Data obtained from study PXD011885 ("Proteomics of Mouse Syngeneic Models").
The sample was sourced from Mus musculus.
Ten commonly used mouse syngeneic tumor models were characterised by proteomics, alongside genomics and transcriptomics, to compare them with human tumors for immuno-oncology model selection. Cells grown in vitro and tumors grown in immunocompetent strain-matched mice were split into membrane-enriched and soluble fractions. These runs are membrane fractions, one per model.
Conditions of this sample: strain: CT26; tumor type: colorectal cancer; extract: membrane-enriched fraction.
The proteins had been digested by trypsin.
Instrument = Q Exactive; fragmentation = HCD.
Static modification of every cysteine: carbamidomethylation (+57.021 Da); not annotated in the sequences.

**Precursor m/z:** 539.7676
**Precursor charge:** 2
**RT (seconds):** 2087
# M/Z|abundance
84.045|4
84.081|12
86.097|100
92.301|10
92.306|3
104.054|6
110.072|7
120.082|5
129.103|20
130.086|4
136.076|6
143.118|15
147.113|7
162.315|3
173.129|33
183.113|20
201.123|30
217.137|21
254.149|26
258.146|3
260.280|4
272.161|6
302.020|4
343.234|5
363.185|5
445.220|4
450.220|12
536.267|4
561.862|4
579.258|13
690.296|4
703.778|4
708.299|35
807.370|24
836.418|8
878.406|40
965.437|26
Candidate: LSAVEESTDK (0.99)
Modified residues: none
Formula: C44H75N11O20
Precursor error: +1.5 ppm
Backbone bonds with an ion: 8 of 9
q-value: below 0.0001
Source protein: Mixed lineage kinase domain-like protein (Mlkl, Q9D2Y4)
Location: 461-470
Species: Mus musculus
Stretches of unproven order: T8-D9
Peak identities:
ion	m/z
y1	147.11
y3	363.19
y4	450.22
y5	579.26
y6	708.30
y7	807.37
y8	878.41
y9	965.44
b2	201.12
b3	272.16
y1-H2O	129.10
y1-NH3	130.09
y6-H2O	690.30
b2-H2O	183.11
b3-H2O	254.15
a2	173.13
internal-SAV	258.15
imm E-H2O	84.05
imm K-NH3	84.08
imm L/I	86.10